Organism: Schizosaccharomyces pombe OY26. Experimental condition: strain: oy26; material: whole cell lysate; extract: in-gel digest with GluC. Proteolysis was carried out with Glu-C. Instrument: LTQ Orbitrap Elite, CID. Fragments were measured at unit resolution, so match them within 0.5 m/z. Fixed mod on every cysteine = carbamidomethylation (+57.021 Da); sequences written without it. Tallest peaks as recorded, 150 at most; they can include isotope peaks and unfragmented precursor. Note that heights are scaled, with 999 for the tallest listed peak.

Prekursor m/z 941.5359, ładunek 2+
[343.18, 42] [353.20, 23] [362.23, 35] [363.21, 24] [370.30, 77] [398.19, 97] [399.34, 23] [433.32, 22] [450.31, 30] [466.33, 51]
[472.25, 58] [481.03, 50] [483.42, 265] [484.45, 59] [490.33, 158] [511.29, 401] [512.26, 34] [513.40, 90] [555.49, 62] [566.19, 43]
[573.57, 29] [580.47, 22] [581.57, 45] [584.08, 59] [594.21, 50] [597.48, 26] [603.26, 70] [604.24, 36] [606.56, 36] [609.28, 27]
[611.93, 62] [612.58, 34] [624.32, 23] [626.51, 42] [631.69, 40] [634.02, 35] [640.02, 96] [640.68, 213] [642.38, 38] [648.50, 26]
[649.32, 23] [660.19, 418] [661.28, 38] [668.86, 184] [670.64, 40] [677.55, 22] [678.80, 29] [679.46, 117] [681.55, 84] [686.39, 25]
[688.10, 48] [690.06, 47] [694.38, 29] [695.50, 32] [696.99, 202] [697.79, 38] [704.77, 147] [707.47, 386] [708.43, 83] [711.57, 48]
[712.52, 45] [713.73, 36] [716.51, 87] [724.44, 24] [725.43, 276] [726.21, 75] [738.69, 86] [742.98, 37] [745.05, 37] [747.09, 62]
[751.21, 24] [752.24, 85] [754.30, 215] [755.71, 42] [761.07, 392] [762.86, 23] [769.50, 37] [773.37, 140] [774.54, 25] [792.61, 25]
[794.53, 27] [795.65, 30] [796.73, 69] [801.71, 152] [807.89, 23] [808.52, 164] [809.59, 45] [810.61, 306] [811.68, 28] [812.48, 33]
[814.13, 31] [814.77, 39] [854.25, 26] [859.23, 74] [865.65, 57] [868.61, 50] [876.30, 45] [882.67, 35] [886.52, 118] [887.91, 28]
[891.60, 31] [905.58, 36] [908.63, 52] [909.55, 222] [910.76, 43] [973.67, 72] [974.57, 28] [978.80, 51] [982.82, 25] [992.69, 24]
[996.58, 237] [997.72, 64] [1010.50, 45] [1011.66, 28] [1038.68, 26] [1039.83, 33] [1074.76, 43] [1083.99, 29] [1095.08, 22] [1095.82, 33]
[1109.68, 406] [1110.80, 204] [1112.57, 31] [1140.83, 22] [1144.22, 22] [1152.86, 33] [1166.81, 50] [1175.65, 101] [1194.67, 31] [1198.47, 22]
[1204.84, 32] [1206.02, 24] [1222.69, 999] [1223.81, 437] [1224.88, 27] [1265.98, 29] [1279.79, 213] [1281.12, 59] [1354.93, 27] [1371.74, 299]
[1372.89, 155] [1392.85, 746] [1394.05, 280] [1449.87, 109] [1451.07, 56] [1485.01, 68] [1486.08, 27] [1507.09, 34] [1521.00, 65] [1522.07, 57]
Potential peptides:
* RLQIPVTTSLLGLGAVDE | confident, 99%
Error: +0.1 ppm; Explained intensity: 63%; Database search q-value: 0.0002; Protein match: Acetolactate synthase, mitochondrial (ilv1, P36620); Location: 322-339; Protein's organism: Schizosaccharomyces pombe; Precursor neutral mass: 1881.057 Da; Order taken from the database: R1-Q3, P5-V6, D17-E18
Interpreted peaks: 1222.69 -> b11, 1392.85 -> b13, 1223.81 -> b11 iso1, 660.19 -> y7, 1109.68 -> b10, 511.29 -> b4, 761.07 -> b15^2, 707.47 -> b6, 810.61 -> b16^2, 1371.74 -> y14, 725.43 -> b14^2, 483.42 -> a4, 996.58 -> b9, 909.55 -> b8, 640.68 -> b12^2, 1279.79 -> b12, 1110.80 -> b10 iso1, 696.99 -> b13^2, 808.52 -> b7, 490.33 -> y5, 1372.89 -> y14 iso1, 773.37 -> y8, 886.52 -> y9, 679.46 -> a6, 1449.87 -> b14, 1175.65 -> y12, 398.19 -> b3, 708.43 -> b6 iso1, 370.30 -> a3, 603.26 -> y6, 1521.00 -> b15, 997.72 -> b9 iso1, 472.25 -> y5-H2O, 1522.07 -> b15 iso1, 809.59 -> b7 iso1, 661.28 -> y7 iso1, 604.24 -> y6 iso1, 362.23 -> y3, 512.26 -> b4 iso1, 1204.84 -> b11-H2O, 891.60 -> b8-H2O, 774.54 -> y8 iso1, 1206.02 -> b11-H2O iso1, 399.34 -> b3 iso1, 580.47 -> a5